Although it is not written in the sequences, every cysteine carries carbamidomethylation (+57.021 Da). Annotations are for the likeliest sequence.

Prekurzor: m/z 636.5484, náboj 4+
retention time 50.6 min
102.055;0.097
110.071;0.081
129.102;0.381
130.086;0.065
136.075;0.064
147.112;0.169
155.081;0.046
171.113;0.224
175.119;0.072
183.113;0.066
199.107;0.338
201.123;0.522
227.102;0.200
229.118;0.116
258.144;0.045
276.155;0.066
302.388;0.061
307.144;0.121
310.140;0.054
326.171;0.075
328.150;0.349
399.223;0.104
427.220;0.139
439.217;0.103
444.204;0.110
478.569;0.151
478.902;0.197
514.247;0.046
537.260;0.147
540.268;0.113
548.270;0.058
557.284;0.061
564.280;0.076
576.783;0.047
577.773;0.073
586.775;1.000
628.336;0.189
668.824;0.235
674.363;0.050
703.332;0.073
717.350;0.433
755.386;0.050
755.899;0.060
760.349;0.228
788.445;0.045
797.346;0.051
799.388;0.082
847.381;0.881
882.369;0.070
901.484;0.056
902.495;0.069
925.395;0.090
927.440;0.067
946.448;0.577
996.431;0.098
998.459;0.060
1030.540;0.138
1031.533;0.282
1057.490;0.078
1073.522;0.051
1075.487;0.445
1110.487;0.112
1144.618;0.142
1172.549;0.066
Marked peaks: 147.11 (y1); 307.14 (y2); 444.20 (y3); 557.28 (y4); 628.34 (y5); 799.39 (y7); 927.44 (y9); 548.27 (y11²⁺); 576.78 (y12²⁺); 668.82 (y14²⁺); 717.35 (y15²⁺); 478.57 (y15³⁺); 540.27 (y17³⁺); 229.12 (b2); 797.35 (b8); 925.40 (b9); 996.43 (b10); 1110.49 (b11); 129.10 (y1-H2O); 130.09 (y1-NH3); 201.12 (a2); 102.06 (Imm-E); 110.07 (Imm-H); 478.90 (y15³⁺ iso1)
Sequence: DLSEGHSAQANPPSGPAGAGNALHCK
P(correct): 99%
Modified residues: only the fixed ones
Calculated monoisotopic mass: 2542.1619 Da
Error: +1.0 ppm
Explained intensity: 35%
Cleavages seen: 15 of 25
Measured neutral mass: 2542.164 Da
Probably co-isolated: TPEVSGYTYEK (2+, m/z 637.30): 199.11 (b2); 276.16 (y2); 328.15 (b3); 427.22 (b4); 439.22 (y3); 514.25 (b5); 703.33 (y5); 760.35 (y6); 847.38 (y7); 946.45 (y8); 998.46 (b9); 1075.49 (y9); 1172.55 (y10)

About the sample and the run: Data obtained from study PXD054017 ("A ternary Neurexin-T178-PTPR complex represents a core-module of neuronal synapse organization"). Organisms in this study: Mus musculus and Rattus norvegicus. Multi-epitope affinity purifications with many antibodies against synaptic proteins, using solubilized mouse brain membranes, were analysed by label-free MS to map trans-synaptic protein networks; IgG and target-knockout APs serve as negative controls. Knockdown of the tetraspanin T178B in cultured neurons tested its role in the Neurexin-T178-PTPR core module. Cleaved with trypsin. Fragmentation was carried out by HCD.